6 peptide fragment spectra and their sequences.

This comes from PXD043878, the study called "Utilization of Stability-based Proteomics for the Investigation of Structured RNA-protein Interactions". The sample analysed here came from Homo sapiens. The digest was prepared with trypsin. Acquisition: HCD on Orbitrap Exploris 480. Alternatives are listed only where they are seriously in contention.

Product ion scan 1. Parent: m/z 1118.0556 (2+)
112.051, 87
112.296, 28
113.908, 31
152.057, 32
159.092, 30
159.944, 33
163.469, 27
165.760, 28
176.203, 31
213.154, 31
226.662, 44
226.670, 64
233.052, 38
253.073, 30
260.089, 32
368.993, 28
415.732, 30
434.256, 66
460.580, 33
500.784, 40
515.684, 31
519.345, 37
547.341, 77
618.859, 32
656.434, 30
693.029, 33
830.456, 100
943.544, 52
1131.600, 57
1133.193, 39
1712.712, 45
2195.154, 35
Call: [TMTpro]-ELPADLGMESGDLIEVWG
Match probability: 90%
Bonds covered: 5 of 17
Source protein: NFATC2-interacting protein (NFATC2IP, Q8NCF5)
Observed mass: 2234.097 Da
Ions assigned:
112.051, 87 (unassigned)
112.296, 28 (unassigned)
113.908, 31 (unassigned)
152.057, 32 (unassigned)
159.092, 30 (immonium W)
159.944, 33 (unassigned)
163.469, 27 (unassigned)
165.760, 28 (unassigned)
176.203, 31 (unassigned)
213.154, 31 (unassigned)
226.662, 44 (unassigned)
226.670, 64 (unassigned)
233.052, 38 (unassigned)
253.073, 30 (unassigned)
260.089, 32 (internal SGD)
368.993, 28 (unassigned)
415.732, 30 (unassigned)
434.256, 66 (b1)
460.580, 33 (unassigned)
500.784, 40 (unassigned)
515.684, 31 (unassigned)
519.345, 37 (a2)
547.341, 77 (b2)
618.859, 32 (unassigned)
656.434, 30 (unassigned)
693.029, 33 (unassigned)
830.456, 100 (b5)
943.544, 52 (b6)
1131.600, 57 (b8)
1133.193, 39 (unassigned)
1712.712, 45 (unassigned)
2195.154, 35 (unassigned)

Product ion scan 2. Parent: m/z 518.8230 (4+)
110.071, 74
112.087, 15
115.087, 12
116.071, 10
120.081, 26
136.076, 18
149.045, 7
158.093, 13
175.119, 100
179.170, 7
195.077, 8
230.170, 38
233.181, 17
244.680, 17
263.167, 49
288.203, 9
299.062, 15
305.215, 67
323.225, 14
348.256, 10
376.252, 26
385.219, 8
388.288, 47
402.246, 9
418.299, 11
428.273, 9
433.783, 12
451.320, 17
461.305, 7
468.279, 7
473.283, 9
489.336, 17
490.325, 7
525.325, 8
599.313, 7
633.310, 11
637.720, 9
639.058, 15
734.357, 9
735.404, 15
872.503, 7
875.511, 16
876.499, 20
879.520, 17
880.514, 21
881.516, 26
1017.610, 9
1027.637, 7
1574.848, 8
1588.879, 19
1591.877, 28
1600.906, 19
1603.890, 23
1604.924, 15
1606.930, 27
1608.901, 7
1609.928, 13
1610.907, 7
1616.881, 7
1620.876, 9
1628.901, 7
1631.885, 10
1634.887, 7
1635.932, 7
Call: [TMTpro]-AIMDK[TMTpro]K[TMTpro]ANIR
Match probability: 99%
Bonds covered: 7 of 9
Source protein: Elongation factor 2 (EEF2, P13639)
Observed mass: 2071.263 Da
Ions assigned:
110.071, 74 (unassigned)
112.087, 15 (immonium R-NH3)
115.087, 12 (unassigned)
116.071, 10 (unassigned)
120.081, 26 (unassigned)
136.076, 18 (unassigned)
149.045, 7 (unassigned)
158.093, 13 (y1-NH3)
175.119, 100 (y1)
179.170, 7 (unassigned)
195.077, 8 (unassigned)
230.170, 38 (unassigned)
233.181, 17 (unassigned)
244.680, 17 (unassigned)
263.167, 49 (unassigned)
288.203, 9 (y2)
299.062, 15 (unassigned)
305.215, 67 (whole tag)
323.225, 14 (unassigned)
348.256, 10 (a1)
376.252, 26 (b1)
385.219, 8 (y3-NH3)
388.288, 47 (unassigned)
402.246, 9 (y3)
418.299, 11 (unassigned)
428.273, 9 (unassigned)
433.783, 12 (unassigned)
451.320, 17 (unassigned)
461.305, 7 (unassigned)
468.279, 7 (unassigned)
473.283, 9 (y4)
489.336, 17 (b2)
490.325, 7 (unassigned)
525.325, 8 (unassigned)
599.313, 7 (unassigned)
633.310, 11 (unassigned)
637.720, 9 (unassigned)
639.058, 15 (unassigned)
734.357, 9 (unassigned)
735.404, 15 (b4)
872.503, 7 (unassigned)
875.511, 16 (unassigned)
876.499, 20 (unassigned)
879.520, 17 (unassigned)
880.514, 21 (unassigned)
881.516, 26 (unassigned)
1017.610, 9 (unassigned)
1027.637, 7 (unassigned)
1574.848, 8 (unassigned)
1588.879, 19 (unassigned)
1591.877, 28 (unassigned)
1600.906, 19 (unassigned)
1603.890, 23 (unassigned)
1604.924, 15 (unassigned)
1606.930, 27 (unassigned)
1608.901, 7 (unassigned)
1609.928, 13 (unassigned)
1610.907, 7 (unassigned)
1616.881, 7 (unassigned)
1620.876, 9 (unassigned)
1628.901, 7 (unassigned)
1631.885, 10 (unassigned)
1634.887, 7 (unassigned)
1635.932, 7 (unassigned)

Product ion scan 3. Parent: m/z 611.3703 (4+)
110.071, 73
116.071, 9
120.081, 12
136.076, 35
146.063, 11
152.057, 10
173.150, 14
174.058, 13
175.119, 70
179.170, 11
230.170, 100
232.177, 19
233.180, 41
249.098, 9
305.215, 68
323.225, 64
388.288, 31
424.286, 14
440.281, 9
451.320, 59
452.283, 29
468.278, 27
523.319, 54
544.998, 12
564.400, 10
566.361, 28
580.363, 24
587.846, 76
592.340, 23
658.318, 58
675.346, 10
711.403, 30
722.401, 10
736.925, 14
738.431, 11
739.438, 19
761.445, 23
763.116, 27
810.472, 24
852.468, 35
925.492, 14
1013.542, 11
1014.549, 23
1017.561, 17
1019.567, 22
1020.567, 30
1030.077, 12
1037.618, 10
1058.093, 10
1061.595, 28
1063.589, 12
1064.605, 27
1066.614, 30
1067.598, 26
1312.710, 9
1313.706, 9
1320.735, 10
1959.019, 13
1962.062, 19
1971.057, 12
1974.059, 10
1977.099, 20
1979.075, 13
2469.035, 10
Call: [TMTpro]-YK[TMTpro]ANK[TMTpro]DVMEK[TMTpro]
Match probability: 90%
Bonds covered: 6 of 9
Source protein: Hepatoma-derived growth factor-related protein 2 (HDGFL2, Q7Z4V5)
Observed mass: 2441.452 Da
Ions assigned:
110.071, 73 (unassigned)
116.071, 9 (unassigned)
120.081, 12 (unassigned)
136.076, 35 (immonium Y)
146.063, 11 (unassigned)
152.057, 10 (unassigned)
173.150, 14 (unassigned)
174.058, 13 (unassigned)
175.119, 70 (unassigned)
179.170, 11 (unassigned)
230.170, 100 (unassigned)
232.177, 19 (unassigned)
233.180, 41 (unassigned)
249.098, 9 (unassigned)
305.215, 68 (whole tag)
323.225, 64 (unassigned)
388.288, 31 (unassigned)
424.286, 14 (unassigned)
440.281, 9 (a1)
451.320, 59 (y1)
452.283, 29 (unassigned)
468.278, 27 (b1)
523.319, 54 (unassigned)
544.998, 12 (b6+++)
564.400, 10 (unassigned)
566.361, 28 (unassigned)
580.363, 24 (y2)
587.846, 76 (unassigned)
592.340, 23 (unassigned)
658.318, 58 (unassigned)
675.346, 10 (unassigned)
711.403, 30 (y3)
722.401, 10 (unassigned)
736.925, 14 (unassigned)
738.431, 11 (unassigned)
739.438, 19 (unassigned)
761.445, 23 (unassigned)
763.116, 27 (unassigned)
810.472, 24 (y4)
852.468, 35 (unassigned)
925.492, 14 (y5)
1013.542, 11 (unassigned)
1014.549, 23 (unassigned)
1017.561, 17 (unassigned)
1019.567, 22 (unassigned)
1020.567, 30 (unassigned)
1030.077, 12 (unassigned)
1037.618, 10 (unassigned)
1058.093, 10 (unassigned)
1061.595, 28 (unassigned)
1063.589, 12 (unassigned)
1064.605, 27 (unassigned)
1066.614, 30 (unassigned)
1067.598, 26 (unassigned)
1312.710, 9 (unassigned)
1313.706, 9 (unassigned)
1320.735, 10 (unassigned)
1959.019, 13 (unassigned)
1962.062, 19 (unassigned)
1971.057, 12 (unassigned)
1974.059, 10 (unassigned)
1977.099, 20 (unassigned)
1979.075, 13 (unassigned)
2469.035, 10 (unassigned)

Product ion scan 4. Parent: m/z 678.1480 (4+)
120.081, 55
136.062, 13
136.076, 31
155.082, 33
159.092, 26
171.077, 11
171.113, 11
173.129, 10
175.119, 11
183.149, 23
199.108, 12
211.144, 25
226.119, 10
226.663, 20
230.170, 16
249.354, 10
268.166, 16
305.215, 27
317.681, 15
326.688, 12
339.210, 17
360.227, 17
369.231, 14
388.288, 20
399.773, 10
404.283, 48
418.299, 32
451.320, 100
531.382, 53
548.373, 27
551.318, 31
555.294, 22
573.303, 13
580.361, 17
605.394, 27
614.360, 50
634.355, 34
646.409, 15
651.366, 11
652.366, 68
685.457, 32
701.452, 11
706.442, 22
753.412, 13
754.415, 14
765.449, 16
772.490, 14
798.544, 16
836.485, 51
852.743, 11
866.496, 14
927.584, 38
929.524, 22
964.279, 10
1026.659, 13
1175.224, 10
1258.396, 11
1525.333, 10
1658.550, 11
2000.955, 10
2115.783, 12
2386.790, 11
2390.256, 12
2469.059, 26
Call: [TMTpro]-VM[Oxidation]TIAPGLFGTPLLTSLPEK[TMTpro]
Match probability: 90%
Bonds covered: 8 of 19
Source protein: 3-hydroxyacyl-CoA dehydrogenase type-2 (HSD17B10, Q99714)
Observed mass: 2708.563 Da
Ions assigned:
120.081, 55 (immonium F)
136.062, 13 (unassigned)
136.076, 31 (unassigned)
155.082, 33 (unassigned)
159.092, 26 (unassigned)
171.077, 11 (unassigned)
171.113, 11 (unassigned)
173.129, 10 (unassigned)
175.119, 11 (unassigned)
183.149, 23 (unassigned)
199.108, 12 (unassigned)
211.144, 25 (unassigned)
226.119, 10 (internal APG)
226.663, 20 (unassigned)
230.170, 16 (unassigned)
249.354, 10 (unassigned)
268.166, 16 (internal PGL)
305.215, 27 (whole tag)
317.681, 15 (unassigned)
326.688, 12 (unassigned)
339.210, 17 (y3++)
360.227, 17 (unassigned)
369.231, 14 (unassigned)
388.288, 20 (unassigned)
399.773, 10 (unassigned)
404.283, 48 (b1)
418.299, 32 (unassigned)
451.320, 100 (y1)
531.382, 53 (unassigned)
548.373, 27 (unassigned)
551.318, 31 (b2)
555.294, 22 (unassigned)
573.303, 13 (internal PGLFGT)
580.361, 17 (y2)
605.394, 27 (unassigned)
614.360, 50 (unassigned)
634.355, 34 (b3-H2O)
646.409, 15 (unassigned)
651.366, 11 (unassigned)
652.366, 68 (b3)
685.457, 32 (unassigned)
701.452, 11 (b4-CH4SO)
706.442, 22 (unassigned)
753.412, 13 (unassigned)
754.415, 14 (unassigned)
765.449, 16 (b4)
772.490, 14 (y4-H2O)
798.544, 16 (unassigned)
836.485, 51 (b5)
852.743, 11 (unassigned)
866.496, 14 (unassigned)
927.584, 38 (unassigned)
929.524, 22 (unassigned)
964.279, 10 (unassigned)
1026.659, 13 (unassigned)
1175.224, 10 (unassigned)
1258.396, 11 (unassigned)
1525.333, 10 (unassigned)
1658.550, 11 (unassigned)
2000.955, 10 (unassigned)
2115.783, 12 (unassigned)
2386.790, 11 (unassigned)
2390.256, 12 (unassigned)
2469.059, 26 (unassigned)

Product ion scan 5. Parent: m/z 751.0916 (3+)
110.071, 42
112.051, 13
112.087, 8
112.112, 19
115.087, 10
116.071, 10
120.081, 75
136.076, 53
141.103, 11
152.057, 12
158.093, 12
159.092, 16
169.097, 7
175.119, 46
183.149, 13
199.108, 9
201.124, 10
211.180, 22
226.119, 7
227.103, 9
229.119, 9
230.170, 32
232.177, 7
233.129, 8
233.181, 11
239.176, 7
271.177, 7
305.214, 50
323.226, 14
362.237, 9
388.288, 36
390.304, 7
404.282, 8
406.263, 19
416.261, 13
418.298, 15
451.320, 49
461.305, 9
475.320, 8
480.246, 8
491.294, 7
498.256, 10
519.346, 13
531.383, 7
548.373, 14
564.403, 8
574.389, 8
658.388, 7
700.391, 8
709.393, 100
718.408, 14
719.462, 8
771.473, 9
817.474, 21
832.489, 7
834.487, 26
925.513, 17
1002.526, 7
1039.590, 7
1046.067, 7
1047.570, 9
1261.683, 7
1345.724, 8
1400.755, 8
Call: [TMTpro]-TLLSDPTYRELIEQLR
Match probability: 99%
Bonds covered: 8 of 15
Source protein: Stress-induced-phosphoprotein 1 (STIP1, P31948)
Observed mass: 2250.253 Da
Ions assigned:
110.071, 42 (unassigned)
112.051, 13 (unassigned)
112.087, 8 (immonium R-NH3)
112.112, 19 (unassigned)
115.087, 10 (unassigned)
116.071, 10 (unassigned)
120.081, 75 (unassigned)
136.076, 53 (immonium Y)
141.103, 11 (unassigned)
152.057, 12 (unassigned)
158.093, 12 (y1-NH3)
159.092, 16 (unassigned)
169.097, 7 (unassigned)
175.119, 46 (y1)
183.149, 13 (unassigned)
199.108, 9 (unassigned)
201.124, 10 (unassigned)
211.180, 22 (unassigned)
226.119, 7 (unassigned)
227.103, 9 (unassigned)
229.119, 9 (unassigned)
230.170, 32 (unassigned)
232.177, 7 (unassigned)
233.129, 8 (unassigned)
233.181, 11 (unassigned)
239.176, 7 (unassigned)
271.177, 7 (y2-NH3)
305.214, 50 (whole tag)
323.226, 14 (unassigned)
362.237, 9 (unassigned)
388.288, 36 (unassigned)
390.304, 7 (unassigned)
404.282, 8 (unassigned)
406.263, 19 (b1)
416.261, 13 (y3)
418.298, 15 (unassigned)
451.320, 49 (unassigned)
461.305, 9 (unassigned)
475.320, 8 (unassigned)
480.246, 8 (unassigned)
491.294, 7 (unassigned)
498.256, 10 (unassigned)
519.346, 13 (b2)
531.383, 7 (unassigned)
548.373, 14 (unassigned)
564.403, 8 (unassigned)
574.389, 8 (unassigned)
658.388, 7 (y5)
700.391, 8 (y11-H2O++)
709.393, 100 (y11++)
718.408, 14 (unassigned)
719.462, 8 (b4)
771.473, 9 (y6)
817.474, 21 (unassigned)
832.489, 7 (unassigned)
834.487, 26 (b5)
925.513, 17 (unassigned)
1002.526, 7 (unassigned)
1039.590, 7 (y8-NH3)
1046.067, 7 (unassigned)
1047.570, 9 (unassigned)
1261.683, 7 (unassigned)
1345.724, 8 (unassigned)
1400.755, 8 (y11-NH3)

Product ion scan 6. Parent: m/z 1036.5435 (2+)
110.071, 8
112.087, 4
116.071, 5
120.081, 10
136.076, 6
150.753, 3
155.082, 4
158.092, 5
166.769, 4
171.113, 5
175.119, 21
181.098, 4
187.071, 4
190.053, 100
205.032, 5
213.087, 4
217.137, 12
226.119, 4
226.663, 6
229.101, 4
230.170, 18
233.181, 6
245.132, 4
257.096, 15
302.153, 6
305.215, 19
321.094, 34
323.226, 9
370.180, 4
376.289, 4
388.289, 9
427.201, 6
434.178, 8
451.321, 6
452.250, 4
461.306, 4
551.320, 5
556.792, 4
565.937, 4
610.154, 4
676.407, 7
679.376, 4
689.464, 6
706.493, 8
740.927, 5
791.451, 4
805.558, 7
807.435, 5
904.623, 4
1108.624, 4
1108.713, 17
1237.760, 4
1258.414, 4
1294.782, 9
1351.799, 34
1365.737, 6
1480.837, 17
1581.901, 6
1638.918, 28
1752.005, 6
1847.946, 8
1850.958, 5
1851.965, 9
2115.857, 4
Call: [Acetyl]-M[Oxidation]MLGTEGGEGFVVK[TMTpro]VR
Match probability: 85%
Next best: [Acetyl]-MM[Oxidation]LGTEGGEGFVVK[TMTpro]VR, 10%
The fragments leave the site open.
Bonds covered: 13 of 15
Source protein: Heterogeneous nuclear ribonucleoprotein H (HNRNPH1, P31943)
Observed mass: 2071.072 Da
Ions assigned (best match):
110.071, 8 (unassigned)
112.087, 4 (immonium R-NH3)
116.071, 5 (unassigned)
120.081, 10 (immonium F)
136.076, 6 (unassigned)
150.753, 3 (unassigned)
155.082, 4 (unassigned)
158.092, 5 (y1-NH3)
166.769, 4 (unassigned)
171.113, 5 (internal LG)
175.119, 21 (y1)
181.098, 4 (unassigned)
187.071, 4 (internal EG)
190.053, 100 (b1)
205.032, 5 (unassigned)
213.087, 4 (unassigned)
217.137, 12 (internal ML-CO)
226.119, 4 (unassigned)
226.663, 6 (unassigned)
229.101, 4 (unassigned)
230.170, 18 (unassigned)
233.181, 6 (unassigned)
245.132, 4 (internal ML)
257.096, 15 (b2-CH4SO)
302.153, 6 (internal MLG)
305.215, 19 (whole tag)
321.094, 34 (b2)
323.226, 9 (unassigned)
370.180, 4 (b3-CH4SO)
376.289, 4 (unassigned)
388.289, 9 (unassigned)
427.201, 6 (b4-CH4SO)
434.178, 8 (b3)
451.321, 6 (unassigned)
452.250, 4 (unassigned)
461.306, 4 (unassigned)
551.320, 5 (unassigned)
556.792, 4 (unassigned)
565.937, 4 (unassigned)
610.154, 4 (unassigned)
676.407, 7 (y10++)
679.376, 4 (unassigned)
689.464, 6 (y3-NH3)
706.493, 8 (y3)
740.927, 5 (y11++)
791.451, 4 (y12++)
805.558, 7 (y4)
807.435, 5 (unassigned)
904.623, 4 (y5)
1108.624, 4 (unassigned)
1108.713, 17 (y7)
1237.760, 4 (y8)
1258.414, 4 (unassigned)
1294.782, 9 (y9)
1351.799, 34 (y10)
1365.737, 6 (unassigned)
1480.837, 17 (y11)
1581.901, 6 (y12)
1638.918, 28 (y13)
1752.005, 6 (y14)
1847.946, 8 (unassigned)
1850.958, 5 (unassigned)
1851.965, 9 (unassigned)
2115.857, 4 (unassigned)